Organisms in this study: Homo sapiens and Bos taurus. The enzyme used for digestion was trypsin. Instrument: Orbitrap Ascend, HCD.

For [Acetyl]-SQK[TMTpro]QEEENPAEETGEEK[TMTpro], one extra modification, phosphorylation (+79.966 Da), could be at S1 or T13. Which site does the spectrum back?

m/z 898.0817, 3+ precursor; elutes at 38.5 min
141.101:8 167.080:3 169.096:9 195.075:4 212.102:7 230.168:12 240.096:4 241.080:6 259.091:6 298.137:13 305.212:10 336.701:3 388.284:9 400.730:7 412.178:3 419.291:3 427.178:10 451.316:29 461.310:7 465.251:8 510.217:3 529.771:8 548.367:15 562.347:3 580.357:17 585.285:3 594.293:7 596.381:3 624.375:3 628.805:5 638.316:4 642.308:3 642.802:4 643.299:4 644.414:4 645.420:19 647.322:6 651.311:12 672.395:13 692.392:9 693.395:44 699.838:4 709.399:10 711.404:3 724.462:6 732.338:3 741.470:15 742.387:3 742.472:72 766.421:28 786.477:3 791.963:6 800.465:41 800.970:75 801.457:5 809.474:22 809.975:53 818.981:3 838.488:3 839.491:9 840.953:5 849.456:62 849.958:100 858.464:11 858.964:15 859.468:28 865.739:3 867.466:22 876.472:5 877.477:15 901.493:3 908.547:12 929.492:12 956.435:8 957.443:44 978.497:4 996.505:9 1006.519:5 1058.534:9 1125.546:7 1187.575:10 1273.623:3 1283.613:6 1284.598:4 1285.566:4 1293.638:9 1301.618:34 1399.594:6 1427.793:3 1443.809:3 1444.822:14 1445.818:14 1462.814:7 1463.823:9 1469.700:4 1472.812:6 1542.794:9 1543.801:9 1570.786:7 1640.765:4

The site is S1, and the peptide is written [Acetyl]-S[Phospho]QK[TMTpro]QEEENPAEETGEEK[TMTpro]. Putting the modification on S1 matches y5 at 867.466, y6 at 996.505 and y9 at 1293.638; putting it on T13 does not.

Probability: 99%
Assignments: {"y1": 451.32, "y2": 580.36, "y3": 709.40, "y4": 766.42, "y5": 867.47, "y6": 996.51, "y7": 1125.55, "y9": 1293.64, "y9 2+": 647.32, "b8": 1399.59, "y2-H2O": 562.35, "y5-H2O": 849.46, "y6-H2O": 978.50, "y9-H2O 2+": 638.32, "b2-H3PO4": 240.10, "b3-H3PO4": 672.40, "b3-H3PO4 2+": 336.70, "b4-H3PO4 2+": 400.73, "b5-H3PO4": 929.49, "b5-H3PO4 2+": 465.25, "b6-H3PO4": 1058.53, "b6-H3PO4 2+": 529.77, "b7-H3PO4": 1187.58, "b7-H3PO4 2+": 594.29, "b8-H3PO4": 1301.62, "b8-H3PO4 2+": 651.31, "b9-H3PO4 2+": 699.84, "b10-H3PO4": 1469.70, "int PAE": 298.14, "int ENPA": 412.18, "int PAEE": 427.18, "intact tag": 305.21}